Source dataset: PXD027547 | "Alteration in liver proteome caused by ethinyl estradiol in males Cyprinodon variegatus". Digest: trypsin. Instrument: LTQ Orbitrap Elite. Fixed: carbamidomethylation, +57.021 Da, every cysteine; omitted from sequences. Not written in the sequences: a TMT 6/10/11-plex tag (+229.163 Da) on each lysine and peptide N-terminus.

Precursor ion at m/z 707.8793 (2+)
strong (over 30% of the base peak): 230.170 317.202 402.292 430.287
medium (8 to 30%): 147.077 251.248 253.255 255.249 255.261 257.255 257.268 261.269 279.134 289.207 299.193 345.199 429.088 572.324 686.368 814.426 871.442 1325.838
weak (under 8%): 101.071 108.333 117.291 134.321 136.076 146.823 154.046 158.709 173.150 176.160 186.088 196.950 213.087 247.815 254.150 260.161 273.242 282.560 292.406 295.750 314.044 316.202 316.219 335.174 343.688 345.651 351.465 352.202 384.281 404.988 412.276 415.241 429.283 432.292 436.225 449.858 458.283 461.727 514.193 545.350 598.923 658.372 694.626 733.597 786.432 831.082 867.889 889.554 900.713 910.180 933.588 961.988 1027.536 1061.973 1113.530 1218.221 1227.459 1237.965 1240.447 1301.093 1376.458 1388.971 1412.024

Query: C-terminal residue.
Glutamine, written Q.

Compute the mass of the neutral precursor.
The neutral mass is 1413.744 Da, from (m/z − 1.00728) × 2.

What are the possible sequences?
  DLNNQGVGQLQ (prob. 0.99)

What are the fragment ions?
317.202 (a1); 430.287 (a2); 230.170 (whole tag); 147.077 (y1); 572.324 (b3); 871.442 (b6); 686.368 (b4); 345.199 (b1); 814.426 (b5); 260.161 (y2); 458.283 (b2); 786.432 (a5); 1027.536 (b8); 658.372 (a4); 101.071 (Imm-Q)

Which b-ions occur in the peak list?
b1, b2, b3, b4, b5, b6 and b8.